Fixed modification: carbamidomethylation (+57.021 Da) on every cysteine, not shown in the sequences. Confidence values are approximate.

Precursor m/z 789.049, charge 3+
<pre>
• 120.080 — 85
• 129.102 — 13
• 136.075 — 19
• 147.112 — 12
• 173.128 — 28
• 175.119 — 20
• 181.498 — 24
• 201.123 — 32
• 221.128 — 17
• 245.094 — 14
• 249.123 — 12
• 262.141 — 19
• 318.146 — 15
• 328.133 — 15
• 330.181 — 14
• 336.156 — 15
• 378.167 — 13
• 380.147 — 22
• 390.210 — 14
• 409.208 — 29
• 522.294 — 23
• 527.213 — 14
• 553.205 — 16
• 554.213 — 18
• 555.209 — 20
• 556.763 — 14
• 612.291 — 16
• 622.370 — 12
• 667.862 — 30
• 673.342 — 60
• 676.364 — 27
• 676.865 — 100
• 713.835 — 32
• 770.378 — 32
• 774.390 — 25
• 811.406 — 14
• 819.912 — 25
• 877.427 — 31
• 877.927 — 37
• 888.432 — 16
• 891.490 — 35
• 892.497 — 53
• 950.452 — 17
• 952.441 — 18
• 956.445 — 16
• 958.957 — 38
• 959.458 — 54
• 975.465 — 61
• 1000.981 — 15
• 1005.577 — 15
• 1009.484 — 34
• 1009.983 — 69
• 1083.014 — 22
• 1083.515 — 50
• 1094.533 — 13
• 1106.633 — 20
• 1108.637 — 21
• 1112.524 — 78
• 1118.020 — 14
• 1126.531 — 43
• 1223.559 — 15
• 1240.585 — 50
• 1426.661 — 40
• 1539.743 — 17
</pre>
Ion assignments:
120.080 immonium F
136.075 immonium Y
173.128 a2
175.119 y1
201.123 b2
221.128 internal FT-CO
249.123 internal FT
318.146 internal SFT-H2O
330.181 b3-H2O
336.156 internal SFT
378.167 internal YDV
380.147 internal TYD
390.210 y3
527.213 internal FTYD
556.763 y9²⁺
673.342 y5
713.835 y11²⁺
770.378 y12²⁺
774.390 y6
811.406 y13-NH3²⁺
819.912 y13²⁺
877.427 y14²⁺
877.927 y14²⁺+i
888.432 y7
950.452 y15-NH3²⁺
958.957 y15²⁺
959.458 y15²⁺+i
975.465 y8
1009.484 y16²⁺
1009.983 y16²⁺+i
1083.014 y17²⁺
1083.515 y17²⁺+i
1112.524 y9
1118.020 y18-NH3²⁺
1126.531 y18²⁺
1223.559 y10-NH3
1240.585 y10
1426.661 y11
1539.743 y12
First choice: ISFTYDVLWQHSNTPWSQR
P(correct): 99%
Other possibilities: n/a
Monoisotopic mass: 2364.1287 Da
Share of listed intensity explained: 67%
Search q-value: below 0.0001
Residues whose order the peaks leave open: P15-W16, S17-Q18

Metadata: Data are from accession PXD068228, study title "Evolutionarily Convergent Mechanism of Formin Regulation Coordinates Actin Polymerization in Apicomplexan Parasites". Taxonomy: Toxoplasma gondii ME49. The study asks how formin 1 (FRM1) in Toxoplasma gondii is positioned at the parasite apex and regulated during the switch from intracellular replication to motility. Proteins bound to beads, likely co-purifying with FRM1, were identified by mass spectrometry; this revealed a complex with a protein methyltransferase. The sample: strain: ME49; extract: in-gel tryptic digest. Proteins were proteolysed with trypsin. Acquisition instrument: Orbitrap Eclipse.